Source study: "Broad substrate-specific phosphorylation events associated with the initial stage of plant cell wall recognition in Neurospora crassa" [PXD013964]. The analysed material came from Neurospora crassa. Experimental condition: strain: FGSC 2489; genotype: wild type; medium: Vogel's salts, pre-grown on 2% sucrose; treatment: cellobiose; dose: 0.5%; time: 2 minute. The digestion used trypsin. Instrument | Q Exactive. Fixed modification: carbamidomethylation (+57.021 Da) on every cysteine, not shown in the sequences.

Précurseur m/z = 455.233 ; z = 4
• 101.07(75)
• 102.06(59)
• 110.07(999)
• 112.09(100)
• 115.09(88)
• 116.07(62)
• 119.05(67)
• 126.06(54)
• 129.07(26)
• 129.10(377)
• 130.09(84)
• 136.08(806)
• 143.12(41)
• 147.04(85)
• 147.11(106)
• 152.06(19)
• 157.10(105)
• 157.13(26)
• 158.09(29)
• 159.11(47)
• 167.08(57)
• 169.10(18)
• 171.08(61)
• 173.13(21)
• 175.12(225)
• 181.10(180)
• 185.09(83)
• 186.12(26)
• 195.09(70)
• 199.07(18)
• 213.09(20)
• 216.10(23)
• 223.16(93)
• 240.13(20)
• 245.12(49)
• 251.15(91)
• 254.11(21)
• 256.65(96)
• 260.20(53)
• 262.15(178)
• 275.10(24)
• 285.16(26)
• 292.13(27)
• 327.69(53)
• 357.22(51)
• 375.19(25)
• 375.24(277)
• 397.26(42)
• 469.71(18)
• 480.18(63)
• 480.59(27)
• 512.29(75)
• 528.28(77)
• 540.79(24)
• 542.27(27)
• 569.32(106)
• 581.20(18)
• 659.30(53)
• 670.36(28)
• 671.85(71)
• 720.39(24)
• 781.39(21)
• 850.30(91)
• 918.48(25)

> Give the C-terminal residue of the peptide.
K, lysine.

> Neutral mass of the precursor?
With 1.00728 as the proton mass, (m/z − 1.00728) × 4 = 1816.903 Da.

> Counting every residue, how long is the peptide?
Peptide length = 15 residues.

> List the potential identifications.
YQSPSSIHQQQHHIK
Estimated confidence: 99%

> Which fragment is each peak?
y1 147.11; y2 260.20; y3 397.26; y7 918.48; y8 2+ 528.28; y11 2+ 671.85; y12 2+ 720.39; y12 3+ 480.59; b2 292.13; y1-H2O 129.10; y1-NH3 130.09; b2-NH3 275.10; imm Q 101.07; imm H 110.07; imm Y 136.08

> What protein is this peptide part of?
ubiquitinyl hydrolase 1 (NCU00595, Q7SI56), residues 200 to 214.